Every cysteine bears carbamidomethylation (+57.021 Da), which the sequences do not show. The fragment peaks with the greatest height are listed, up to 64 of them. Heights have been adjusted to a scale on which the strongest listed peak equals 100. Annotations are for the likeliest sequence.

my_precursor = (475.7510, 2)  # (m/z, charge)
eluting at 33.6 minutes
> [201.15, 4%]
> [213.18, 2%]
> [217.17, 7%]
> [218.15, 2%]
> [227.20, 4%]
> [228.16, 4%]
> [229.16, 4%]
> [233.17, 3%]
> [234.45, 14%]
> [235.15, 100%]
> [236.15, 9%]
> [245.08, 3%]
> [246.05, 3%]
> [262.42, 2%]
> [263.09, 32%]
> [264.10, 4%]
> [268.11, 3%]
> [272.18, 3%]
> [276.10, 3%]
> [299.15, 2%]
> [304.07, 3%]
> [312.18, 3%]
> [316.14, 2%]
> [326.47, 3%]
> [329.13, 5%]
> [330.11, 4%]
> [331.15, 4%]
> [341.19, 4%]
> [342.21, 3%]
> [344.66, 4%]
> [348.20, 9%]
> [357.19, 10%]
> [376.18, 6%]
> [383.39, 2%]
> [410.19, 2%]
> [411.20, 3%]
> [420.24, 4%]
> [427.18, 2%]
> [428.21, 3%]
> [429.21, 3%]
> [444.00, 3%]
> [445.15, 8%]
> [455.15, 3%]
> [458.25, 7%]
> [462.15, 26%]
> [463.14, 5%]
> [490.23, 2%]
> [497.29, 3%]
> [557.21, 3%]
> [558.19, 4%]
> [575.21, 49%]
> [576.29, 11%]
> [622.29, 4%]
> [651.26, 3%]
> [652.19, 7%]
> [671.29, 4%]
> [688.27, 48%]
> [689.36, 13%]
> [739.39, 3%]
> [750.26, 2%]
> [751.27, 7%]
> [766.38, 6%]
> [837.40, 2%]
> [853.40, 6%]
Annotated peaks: 462.15 y4+, 575.21 y5+ +L, 688.27 y6+ +L, 263.09 b2+ +DF, 376.18 b3+ +L, 331.15 y3-NH3+, 445.15 y4-NH3+, 245.08 b2-H2O+, 235.15 a2+, 348.20 y3+ or a3+, 463.14 y4+ iso1, 576.29 y5+ iso1, 689.36 y6+ iso1
Best hit: DFLLNNSK (prob. 99%)
Modifications: none
Precursor error: +0.6 ppm
Matched intensity: 61%
Bond coverage: 3 of 7
From protein: Probable peptide export ATP-binding protein YydI (yydI, Q45593)
Protein positions: 45-52
Species: Bacillus subtilis
Order not shown by the fragments: D1-F2, N5-K8

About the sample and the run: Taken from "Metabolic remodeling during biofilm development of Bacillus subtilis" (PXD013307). The sample was taken from Bacillus subtilis subsp. subtilis NCIB 3610 = ATCC 6051 = DSM 10. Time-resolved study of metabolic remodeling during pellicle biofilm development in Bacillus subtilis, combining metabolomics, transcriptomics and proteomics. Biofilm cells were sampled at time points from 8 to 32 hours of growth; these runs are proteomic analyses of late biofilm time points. Experimental condition: strain: NCIB 3610; material: pellicle biofilm cells; time: 28 h. Protein digestion was performed with trypsin. The fragmentation method was HCD. MS2 resolution: low (0.5 m/z tolerance).